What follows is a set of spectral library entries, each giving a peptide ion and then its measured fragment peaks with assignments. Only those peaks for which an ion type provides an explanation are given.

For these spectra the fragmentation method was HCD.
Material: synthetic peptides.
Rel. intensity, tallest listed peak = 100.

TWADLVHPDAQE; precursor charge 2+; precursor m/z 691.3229
288.134 (100) "b2", 1094.513 (65) "y10", 260.140 (56) "a2", 617.797 (26) "b11^2", 682.814 (24) "prec-NH3^2", 696.296 (22) "y6", 559.232 (20) "y5", 1023.477 (18) "y9", 359.172 (18) "b3", 795.365 (15) "y7",
682.321 (14) "prec-H2O^2", 823.411 (11) "b7", 686.351 (10) "b6", 474.199 (10) "b4", 148.061 (10) "y1", 587.283 (9) "b5", 908.449 (7) "y8", 640.799 (7) "y11^2", 276.120 (6) "y2", 1106.529 (6) "b10",
1077.491 (6) "y10-NH3", 1234.586 (5) "b11", 668.341 (5) "b6-H2O", 569.274 (5) "b5-H2O", 608.793 (4) "b11-H2O^2", 259.092 (3) "y2-NH3", 258.107 (3) "y2-H2O", 678.286 (3) "y6-H2O", 1035.491 (2) "b9", 159.092 (2) "immonium W",
347.156 (2) "y3", 270.124 (2) "b2-H2O", 1076.507 (2) "y10-H2O", 679.272 (2) "y6-NH3", 658.357 (2) "a6", 300.156 (2) "internal ADL", 412.183 (2) "internal PDAQ", 547.761 (1) "y10^2", 1006.458 (1) "y9-NH3", 553.771 (1) "b10^2"
Confidence in the match: 0.99

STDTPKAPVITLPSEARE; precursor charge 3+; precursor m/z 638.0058
688.326 (100) "y6", 547.298 (46) "b11-H2O^2", 344.667 (25) "y6^2", 556.304 (23) "b11^2", 603.840 (22) "b12-H2O^2", 1093.589 (12) "b11-H2O", 897.467 (10) "b9", 1111.599 (8) "b11", 1010.551 (6) "b10", 902.459 (6) "y8",
505.780 (6) "b10^2", 1224.683 (6) "b12", 401.209 (5) "y7^2", 801.409 (4) "y7", 632.003 (3) "prec-H2O^3", 591.273 (3) "y5", 405.161 (3) "b4", 612.847 (2) "b12^2", 197.129 (2) "internal PV", 399.703 (2) "b8^2",
215.140 (1) "internal IT", 449.237 (1) "b9^2", 375.199 (1) "y3", 701.342 (1) "b7", 187.144 (1) "internal IT-CO", 670.316 (1) "y6-H2O"
Confidence in the match: 0.99

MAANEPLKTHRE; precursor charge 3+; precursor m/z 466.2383
633.333 (100) "y11^2", 597.815 (69) "y10^2", 175.090 (14) "a2", 203.085 (10) "b2", 562.296 (8) "y9^2", 440.753 (7) "y7^2", 460.563 (4) "prec-NH3^3", 542.268 (3) "y4", 880.500 (3) "y7", 624.821 (3) "y11-NH3^2",
589.305 (2) "y10-NH3^2", 496.271 (2) "y8-H2O^2", 505.276 (1) "y8^2", 670.363 (1) "y5", 274.121 (1) "b3", 624.328 (1) "y11-H2O^2", 588.813 (1) "y10-H2O^2"
Confidence in the match: 0.99